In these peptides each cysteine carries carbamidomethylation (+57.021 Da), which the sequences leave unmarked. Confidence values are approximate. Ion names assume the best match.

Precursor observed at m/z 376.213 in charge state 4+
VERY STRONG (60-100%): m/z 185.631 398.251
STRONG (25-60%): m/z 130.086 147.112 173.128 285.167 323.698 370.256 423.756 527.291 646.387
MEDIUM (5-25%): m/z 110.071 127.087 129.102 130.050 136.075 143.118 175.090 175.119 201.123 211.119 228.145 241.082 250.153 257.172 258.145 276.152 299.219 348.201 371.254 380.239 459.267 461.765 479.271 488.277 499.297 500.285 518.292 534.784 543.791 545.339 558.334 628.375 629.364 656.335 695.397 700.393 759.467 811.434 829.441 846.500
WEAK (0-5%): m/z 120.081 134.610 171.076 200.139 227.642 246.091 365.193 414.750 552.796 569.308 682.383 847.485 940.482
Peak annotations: y1 at 147.112, y2 at 276.152, y4 at 545.339, y5 at 646.387, y5^2 at 323.698, y6 at 759.467, y6^2 at 380.239, y7 at 846.500, y7^2 at 423.756, y8^2 at 488.277, y9^2 at 552.796, b2 at 228.145, b3 at 285.167, b4 at 398.251, b5 at 527.291, b6 at 656.335, y1-H2O at 129.102, y1-NH3 at 130.086, y2-H2O at 258.145, y5-H2O at 628.375, y5-NH3 at 629.364, y7-H2O^2 at 414.750, y8-H2O^2 at 479.271, y9-H2O^2 at 543.791, b2-NH3 at 211.119, a3 at 257.172, a4 at 370.256, a5 at 499.297, internal SI-CO at 173.128, internal SI at 201.123, internal TRLE at 500.285
Potential peptides:
1) ARGLEESITRLEK 99%
Modifications: none | Elemental formula: C63H112N20O22 | Theoretical neutral mass: 1500.8260 Da | Share of listed intensity explained: 62% | Bond coverage: 10 of 12 | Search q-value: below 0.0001 | Species: Mus musculus

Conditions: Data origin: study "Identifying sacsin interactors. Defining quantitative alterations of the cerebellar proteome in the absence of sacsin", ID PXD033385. Species in the dataset: Homo sapiens and Mus musculus. The sample: strain: C57BL/6; material: cerebellum; genotype: Sacs knockout; extract: whole tissue lysate (8 M urea); method: Orbitrap Exploris 480. The digesting enzyme was trypsin. Fragmentation used: HCD.